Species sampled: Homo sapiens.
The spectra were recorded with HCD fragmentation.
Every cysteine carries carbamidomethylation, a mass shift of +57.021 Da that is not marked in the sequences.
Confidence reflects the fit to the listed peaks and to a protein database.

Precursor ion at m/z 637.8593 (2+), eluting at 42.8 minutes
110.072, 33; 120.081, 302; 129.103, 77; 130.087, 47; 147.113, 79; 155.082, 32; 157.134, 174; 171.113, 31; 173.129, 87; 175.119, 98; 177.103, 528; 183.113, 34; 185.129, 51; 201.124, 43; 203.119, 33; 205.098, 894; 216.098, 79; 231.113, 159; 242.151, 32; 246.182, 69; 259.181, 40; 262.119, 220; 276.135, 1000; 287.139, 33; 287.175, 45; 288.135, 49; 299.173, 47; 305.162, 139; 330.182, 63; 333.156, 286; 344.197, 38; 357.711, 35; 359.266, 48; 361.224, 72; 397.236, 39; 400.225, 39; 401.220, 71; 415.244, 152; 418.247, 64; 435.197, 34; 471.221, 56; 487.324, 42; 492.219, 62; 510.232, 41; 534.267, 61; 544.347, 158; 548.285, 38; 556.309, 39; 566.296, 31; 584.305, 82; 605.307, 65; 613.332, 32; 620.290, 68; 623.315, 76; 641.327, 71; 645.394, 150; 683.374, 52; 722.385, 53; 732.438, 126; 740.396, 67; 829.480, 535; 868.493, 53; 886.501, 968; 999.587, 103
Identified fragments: immonium F = 120.08, y1-H2O = 129.10, y1-NH3 = 130.09, y1 = 147.11, int. GP = 155.08, int. AI-CO = 157.13, int. IG = 171.11, a2 = 177.10, int. AI = 185.13, b2 = 205.10, int. TGG = 216.10, int. AIG = 242.15, y2 = 246.18, b3 = 276.14, int. GGAI = 299.17, y8-H2O++ = 357.71, y3 = 359.27, y9++ = 415.24, int. PSTGGA = 471.22, y5 = 487.32, y6 = 544.35, y7 = 645.39, y9 = 829.48, y10-H2O = 868.49, y10 = 886.50, y11 = 999.59
Best candidate: GFAIGPSTGGAIVK, 99%
Elemental formula: C58H95N15O17
Calculated monoisotopic mass: 1273.7030 Da
Precursor error: +0.8 ppm
Protein: Chromaffin granule amine transporter (SLC18A1, P54219)
Location: 440-453
Organism: Homo sapiens
Precursor neutral mass: 1273.704 Da